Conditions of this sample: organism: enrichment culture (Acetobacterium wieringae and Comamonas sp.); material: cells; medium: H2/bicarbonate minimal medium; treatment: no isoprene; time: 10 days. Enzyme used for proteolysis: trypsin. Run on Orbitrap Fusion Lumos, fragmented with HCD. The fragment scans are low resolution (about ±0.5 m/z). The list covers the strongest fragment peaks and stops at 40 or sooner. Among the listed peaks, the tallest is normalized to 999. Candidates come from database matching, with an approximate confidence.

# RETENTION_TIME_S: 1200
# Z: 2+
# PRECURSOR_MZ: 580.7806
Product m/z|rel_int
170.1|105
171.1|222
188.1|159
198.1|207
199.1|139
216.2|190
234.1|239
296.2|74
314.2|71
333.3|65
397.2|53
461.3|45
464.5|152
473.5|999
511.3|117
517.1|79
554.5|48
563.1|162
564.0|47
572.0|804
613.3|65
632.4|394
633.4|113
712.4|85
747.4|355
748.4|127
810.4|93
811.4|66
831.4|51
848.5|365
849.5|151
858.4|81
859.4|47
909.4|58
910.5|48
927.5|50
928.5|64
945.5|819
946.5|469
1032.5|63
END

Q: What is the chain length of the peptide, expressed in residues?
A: 11 residues.

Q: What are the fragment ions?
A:
* 473.5 = y9(2+)
* 945.5 = y9
* 572.0 = precursor-18(2+)
* 946.5 = y9 13C
* 632.4 = y6
* 848.5 = y8
* 747.4 = y7
* 234.1 = y2
* 198.1 = b2-18
* 216.2 = b2
* 188.1 = a2
* 464.5 = y9-18(2+)
* 849.5 = y8 13C
* 748.4 = y7 13C
* 511.3 = b5-18
* 633.4 = y6 13C
* 810.4 = b8-18
* 296.2 = b3-17
* 333.3 = y3
* 928.5 = y9-17
* 1032.5 = y10
* 909.4 = b9-18
* 397.2 = b4-17
* 831.4 = y8-17
* 461.3 = y4

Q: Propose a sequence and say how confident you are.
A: QSPTDGNQVSK (confidence 99%)